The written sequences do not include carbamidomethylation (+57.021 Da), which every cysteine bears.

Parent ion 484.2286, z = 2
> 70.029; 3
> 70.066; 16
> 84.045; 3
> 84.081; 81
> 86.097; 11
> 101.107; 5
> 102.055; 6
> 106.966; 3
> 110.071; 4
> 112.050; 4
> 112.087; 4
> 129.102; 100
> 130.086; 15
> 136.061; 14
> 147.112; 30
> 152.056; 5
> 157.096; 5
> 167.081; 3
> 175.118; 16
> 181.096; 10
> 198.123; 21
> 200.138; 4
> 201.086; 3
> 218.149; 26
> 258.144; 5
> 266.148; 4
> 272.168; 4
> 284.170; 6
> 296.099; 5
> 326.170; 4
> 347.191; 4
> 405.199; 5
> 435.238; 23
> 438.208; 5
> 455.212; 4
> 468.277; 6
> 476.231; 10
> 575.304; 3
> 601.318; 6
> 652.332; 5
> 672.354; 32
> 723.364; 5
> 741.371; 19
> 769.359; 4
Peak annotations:
- 147.112: y1 +K
- 218.149: y2 +A
- 347.191: y3 +E
- 476.231: y4 +E
- 575.304: y5 +V
- 672.354: y6 +P
- 296.099: b2 +KS[Phospho]
- 129.102: y1-H2O
- 130.086: y1-NH3
- 200.138: y2-H2O
- 741.371: y7-H3PO4
- 198.123: b2-H3PO4
- 652.332: b6-H3PO4
- 723.364: b7-H3PO4
- 101.107: a1
- 435.238: prec-H3PO4^2+
- 201.086: int EA
- 326.170: int PVE
- 455.212: int PVEE
- 70.066: immonium P
- 84.045: immonium E-H2O
- 84.081: immonium K-NH3
- 102.055: immonium E
Possible identities:
#1 KS[Phospho]PVEEAK: 99%
Modifications: phosphorylation on S2; Calculated monoisotopic mass: 966.4423 Da; Error: +0.3 ppm; Intensity explained: 77%; Bonds covered: 6 of 7; Observed mass: 966.443 Da; Specificity: one end was not made by the enzyme; Residues whose order the peaks leave open: K1-S2

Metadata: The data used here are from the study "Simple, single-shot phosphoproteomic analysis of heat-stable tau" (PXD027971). Species listed for the study: Macaca mulatta and Rattus norvegicus. Recorded for this sample: material: dorsolateral prefrontal cortex; time: 19.5 years of age; age group: aged, low tau phosphorylation; extract: heat-stable fraction, TiO2 phosphopeptide enrichment. The digesting enzyme was trypsin. Instrument: Q Exactive.